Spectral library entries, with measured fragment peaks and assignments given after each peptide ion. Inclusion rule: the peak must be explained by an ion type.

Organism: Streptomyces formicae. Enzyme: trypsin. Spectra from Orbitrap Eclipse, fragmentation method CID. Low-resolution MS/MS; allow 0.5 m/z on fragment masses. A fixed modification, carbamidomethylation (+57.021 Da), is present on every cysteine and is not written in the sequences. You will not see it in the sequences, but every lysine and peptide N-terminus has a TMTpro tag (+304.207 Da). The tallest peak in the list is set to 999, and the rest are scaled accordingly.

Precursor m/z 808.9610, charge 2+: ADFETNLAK
376.21:144 "b1"
451.32:999 "y1"
491.23:501 "b2"
522.40:287 "y2"
621.53:558 "y8(2+)"
749.40:247 "y4 or b4-18"
767.35:470 "b4"
799.93:854 "precursor-18(2+)"
850.59:258 "y5"
979.55:189 "y6"
1095.51:323 "b7"
1126.63:632 "y7"
1127.53:208 "y7 isotope"
1166.66:969 "b8"
1167.59:375 "b8 isotope"
1241.64:174 "y8"
Estimated probability: 99%

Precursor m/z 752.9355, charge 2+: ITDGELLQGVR
390.34:110 "a1"
418.25:225 "b1"
616.36:95 "b3-18"
634.41:770 "b3"
635.40:101 "b3 isotope"
685.60:119 "y6"
743.89:405 "precursor-18(2+)"
820.48:242 "b5"
871.51:999 "y8"
872.49:193 "y8 isotope"
933.59:193 "b6"
986.51:106 "y9"
1046.55:167 "b7"
1087.55:596 "y10"
1088.50:97 "y10 isotope"
1174.67:80 "b8"
1330.77:128 "b10"
1331.62:66 "b10 isotope"
Estimated probability: 99%

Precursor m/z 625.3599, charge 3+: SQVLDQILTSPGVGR
232.18:73 "y2"
366.79:79 "b4(2+)"
485.33:703 "y5"
486.29:123 "y5 isotope"
544.81:999 "b7(2+)"
572.40:609 "y6"
573.34:99 "y6 isotope"
601.37:783 "b8(2+)"
651.88:412 "b9(2+)"
673.41:522 "y7"
674.41:111 "y7 isotope"
686.34:865 "b10-18(2+)"
695.37:100 "b10(2+)"
732.40:94 "b4"
772.57:102 "b12(2+)"
786.46:525 "y8"
787.46:165 "y8 isotope"
821.96:215 "b13(2+)"
975.55:129 "b6"
Estimated probability: 99%